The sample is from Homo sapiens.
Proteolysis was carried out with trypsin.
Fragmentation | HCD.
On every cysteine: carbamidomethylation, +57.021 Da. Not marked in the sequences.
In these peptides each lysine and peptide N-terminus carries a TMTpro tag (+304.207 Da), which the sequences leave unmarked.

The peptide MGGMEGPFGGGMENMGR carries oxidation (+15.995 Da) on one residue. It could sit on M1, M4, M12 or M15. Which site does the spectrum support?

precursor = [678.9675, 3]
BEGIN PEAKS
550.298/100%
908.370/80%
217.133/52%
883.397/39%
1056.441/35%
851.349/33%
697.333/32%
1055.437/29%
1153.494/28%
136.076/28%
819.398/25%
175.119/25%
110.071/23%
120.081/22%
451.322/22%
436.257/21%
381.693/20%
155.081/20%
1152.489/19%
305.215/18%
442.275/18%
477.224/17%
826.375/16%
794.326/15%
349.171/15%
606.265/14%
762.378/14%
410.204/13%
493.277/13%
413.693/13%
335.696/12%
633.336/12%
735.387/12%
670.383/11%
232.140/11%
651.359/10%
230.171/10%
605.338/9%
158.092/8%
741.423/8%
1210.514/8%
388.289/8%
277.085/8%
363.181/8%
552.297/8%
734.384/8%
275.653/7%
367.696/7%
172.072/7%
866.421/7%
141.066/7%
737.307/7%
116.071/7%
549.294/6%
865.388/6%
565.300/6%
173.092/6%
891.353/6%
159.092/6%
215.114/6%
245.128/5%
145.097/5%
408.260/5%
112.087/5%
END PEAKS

Position of the modification: M4. Written out: MGGM(ox)EGPFGGGMENMGR. Judged by b1 at 436.257, b2 at 493.277 and b3 at 550.298, the fit is to M4 and not to M1. M4 fits y8 at 851.349, b6 at 883.397 and y9 at 908.370; the alternative, M12, fails to. Take y8 at 851.349, b6 at 883.397 and y9 at 908.370: this evidence fits M4 and not M15.

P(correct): 0.99
Matched peaks: 112.087 -> immonium R-NH3; 120.081 -> immonium F; 155.081 -> int GP; 158.092 -> y1-NH3; 172.072 -> int GGG; 175.119 -> y1; 215.114 -> y2-NH3; 217.133 -> int PF-CO; 232.140 -> y2; 245.128 -> int PF; 277.085 -> int M(ox)E; 305.215 -> whole tag; 363.181 -> y3; 408.260 -> a1; 436.257 -> b1; 477.224 -> y4; 493.277 -> b2; 550.298 -> b3; 606.265 -> y5; 633.336 -> b4-CH4SO; 697.333 -> b4; 737.307 -> y6; 762.378 -> b5-CH4SO; 794.326 -> y7; 819.398 -> b6-CH4SO; 826.375 -> b5; 851.349 -> y8; 865.388 -> b6-H2O; 883.397 -> b6; 908.370 -> y9; 1055.437 -> y10; 1056.441 -> y10+i; 1152.489 -> y11